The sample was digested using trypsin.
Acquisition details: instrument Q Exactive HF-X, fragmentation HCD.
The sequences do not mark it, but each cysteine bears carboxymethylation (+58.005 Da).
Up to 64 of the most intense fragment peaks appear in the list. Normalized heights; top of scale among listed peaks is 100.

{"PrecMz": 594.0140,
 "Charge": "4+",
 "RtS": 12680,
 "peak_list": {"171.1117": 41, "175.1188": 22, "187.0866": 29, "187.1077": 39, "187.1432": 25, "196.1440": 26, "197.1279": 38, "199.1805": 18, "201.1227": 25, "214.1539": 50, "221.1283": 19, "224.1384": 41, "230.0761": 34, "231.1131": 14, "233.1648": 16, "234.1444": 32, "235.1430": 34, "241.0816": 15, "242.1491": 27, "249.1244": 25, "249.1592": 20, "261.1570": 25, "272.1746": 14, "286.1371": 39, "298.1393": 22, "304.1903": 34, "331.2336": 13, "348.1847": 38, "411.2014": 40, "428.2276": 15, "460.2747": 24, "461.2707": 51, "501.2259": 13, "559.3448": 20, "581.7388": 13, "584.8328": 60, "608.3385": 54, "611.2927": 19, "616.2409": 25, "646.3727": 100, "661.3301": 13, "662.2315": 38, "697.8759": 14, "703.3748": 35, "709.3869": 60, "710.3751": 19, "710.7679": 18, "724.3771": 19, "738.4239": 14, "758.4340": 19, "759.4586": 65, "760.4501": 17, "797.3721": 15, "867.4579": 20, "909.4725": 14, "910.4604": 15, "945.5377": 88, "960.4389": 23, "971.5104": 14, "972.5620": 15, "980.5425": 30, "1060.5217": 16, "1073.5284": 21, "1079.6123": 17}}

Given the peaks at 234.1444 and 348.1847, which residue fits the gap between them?
Here the gap is 114.0403, a match for asparagine (N) with its residue mass of 114.0429.

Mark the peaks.
y2 (234.1444); y3 (348.1847); y4 (461.2707); b8++ (501.2259); b9++ (581.7388); y5 (608.3385); y6 (709.3869); b11++ (710.7679)

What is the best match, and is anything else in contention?
YSEHFSIHCCPPFTFLNSK, 99%

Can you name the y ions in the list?
y2, y3, y4, y5 and y6.

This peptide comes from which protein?
Myelin-associated oligodendrocyte basic protein (MOBP, F6T0D9, Callithrix jacchus), residues 18 to 36.